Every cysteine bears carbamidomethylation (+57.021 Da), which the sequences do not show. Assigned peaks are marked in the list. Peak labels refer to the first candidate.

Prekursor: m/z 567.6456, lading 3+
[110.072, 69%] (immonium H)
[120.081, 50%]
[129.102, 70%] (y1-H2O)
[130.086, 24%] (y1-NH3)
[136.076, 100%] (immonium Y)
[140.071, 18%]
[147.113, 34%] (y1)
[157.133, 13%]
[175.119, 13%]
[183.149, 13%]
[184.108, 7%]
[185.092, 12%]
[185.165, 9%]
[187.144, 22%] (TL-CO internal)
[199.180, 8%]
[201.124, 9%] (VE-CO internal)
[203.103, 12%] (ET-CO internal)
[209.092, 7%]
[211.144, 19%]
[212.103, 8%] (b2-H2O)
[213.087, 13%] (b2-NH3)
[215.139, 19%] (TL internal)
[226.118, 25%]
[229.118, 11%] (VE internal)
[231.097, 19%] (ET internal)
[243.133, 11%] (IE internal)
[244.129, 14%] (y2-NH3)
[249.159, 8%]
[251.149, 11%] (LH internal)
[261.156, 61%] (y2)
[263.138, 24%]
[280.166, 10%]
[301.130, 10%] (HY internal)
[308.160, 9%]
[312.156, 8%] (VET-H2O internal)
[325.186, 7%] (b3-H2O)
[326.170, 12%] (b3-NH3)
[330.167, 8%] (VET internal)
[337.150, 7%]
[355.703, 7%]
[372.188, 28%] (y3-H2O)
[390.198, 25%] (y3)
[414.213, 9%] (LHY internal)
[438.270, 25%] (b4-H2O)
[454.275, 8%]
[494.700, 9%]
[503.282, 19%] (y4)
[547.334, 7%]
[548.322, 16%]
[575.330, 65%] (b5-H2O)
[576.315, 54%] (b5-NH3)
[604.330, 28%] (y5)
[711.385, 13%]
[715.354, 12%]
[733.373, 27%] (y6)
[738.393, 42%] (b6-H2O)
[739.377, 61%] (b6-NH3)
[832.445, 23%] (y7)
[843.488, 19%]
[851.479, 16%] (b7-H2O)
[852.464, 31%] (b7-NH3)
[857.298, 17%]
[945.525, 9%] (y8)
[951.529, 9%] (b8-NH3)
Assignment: QTLLHYLVETIENK
How sure: secure, 99%
Molecular formula: C77H125N19O24 | Theoretical neutral mass: 1699.9145 Da | Error: +0.3 ppm | Intensity explained: 74% | Bond coverage: 8 of 13 | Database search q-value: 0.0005 | Observed mass: 1699.915 Da

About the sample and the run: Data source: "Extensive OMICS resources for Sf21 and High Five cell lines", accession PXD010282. The study's record names Spodoptera frugiperda and Trichoplusia ni. Sample details: strain: Sf21; material: cells; extract: tryptic peptides, high pH reversed-phase prefractionated; method: MaxQuant Andromeda peak list, HCD FTMS. The digest was prepared with trypsin. The software merged each recognised isotope cluster into one peak at charge 1.